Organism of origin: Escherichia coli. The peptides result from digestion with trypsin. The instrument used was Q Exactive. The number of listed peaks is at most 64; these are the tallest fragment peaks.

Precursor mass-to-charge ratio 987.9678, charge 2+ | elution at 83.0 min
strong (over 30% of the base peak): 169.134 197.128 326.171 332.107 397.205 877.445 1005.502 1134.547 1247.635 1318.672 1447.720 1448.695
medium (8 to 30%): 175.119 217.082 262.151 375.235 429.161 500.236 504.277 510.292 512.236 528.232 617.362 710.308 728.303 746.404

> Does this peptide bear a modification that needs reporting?
No.

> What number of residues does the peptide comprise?
17 residues.

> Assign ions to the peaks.
m/z 175.119: y1 +R
m/z 262.151: y2 +S
m/z 375.235: y3 +L
m/z 504.277: y4 +E
m/z 617.362: y5 +I
m/z 746.404: y6 +E
m/z 877.445: y7 +M
m/z 1005.502: y8 +Q
m/z 1134.547: y9 +E
m/z 1247.635: y10 +I
m/z 1318.672: y11 +A
m/z 1447.720: y12 +E
m/z 217.082: b2 +TD
m/z 332.107: b3 +D
m/z 429.161: b4 +P
m/z 528.232: b5 +V
m/z 728.303: b7 +EA
m/z 500.236: a5
m/z 169.134: int(PV-CO)
m/z 197.128: int(PV)
m/z 326.171: int(PVE)
m/z 397.205: int(PVEA)
m/z 510.292: int(PVEAI)

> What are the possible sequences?
TDDPVEAIEQMEIELSR - confident, 99%